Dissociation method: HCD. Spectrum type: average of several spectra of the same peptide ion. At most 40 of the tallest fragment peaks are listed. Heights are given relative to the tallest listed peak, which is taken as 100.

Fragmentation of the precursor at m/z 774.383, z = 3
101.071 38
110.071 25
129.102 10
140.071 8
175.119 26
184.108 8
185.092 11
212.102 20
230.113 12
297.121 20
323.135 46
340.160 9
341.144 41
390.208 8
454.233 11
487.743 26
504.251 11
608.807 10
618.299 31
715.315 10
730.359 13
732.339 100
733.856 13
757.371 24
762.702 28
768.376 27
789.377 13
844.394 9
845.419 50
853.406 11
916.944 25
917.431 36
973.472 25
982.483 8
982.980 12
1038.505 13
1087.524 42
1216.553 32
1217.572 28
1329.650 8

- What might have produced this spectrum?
  QTQLQQQHLENQINNNSQR
Estimated probability: 99%

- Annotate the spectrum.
  732.34 = y6 | 845.42 = y7 | 1087.52 = y9 | 341.14 = b3-NH3 | 101.07 = a1 | 917.43 = y15-NH3 2+ | 1216.55 = y10 | 618.30 = y5 | 1217.57 = b10-NH3 | 768.38 = precursor-H2O 3+ | 175.12 = y1 | 487.74 = b8-H2O 2+ | 110.07 = imm H | 916.94 = y15-H2O 2+ | 973.47 = y8 | 212.10 = b2-H2O | 789.38 = y13-NH3 2+ | 730.36 = b12-NH3 2+ | 733.86 = y12 2+ | 230.11 = b2 | 982.98 = y16 2+ M+1 | 853.41 = y14-NH3 2+ | 504.25 = y4 | 454.23 = b4-NH3 | 715.32 = y6-NH3 | 340.16 = b3-H2O | 390.21 = y3 | 982.48 = y16 2+ | 1329.65 = y11

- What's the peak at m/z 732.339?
  m/z 732.339 corresponds to y6, i.e. the last 6 residues (NNNSQR), charge 1+.

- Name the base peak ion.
  The m/z 732.339 peak is y6, meaning the last 6 residues (NNNSQR), charge 1+.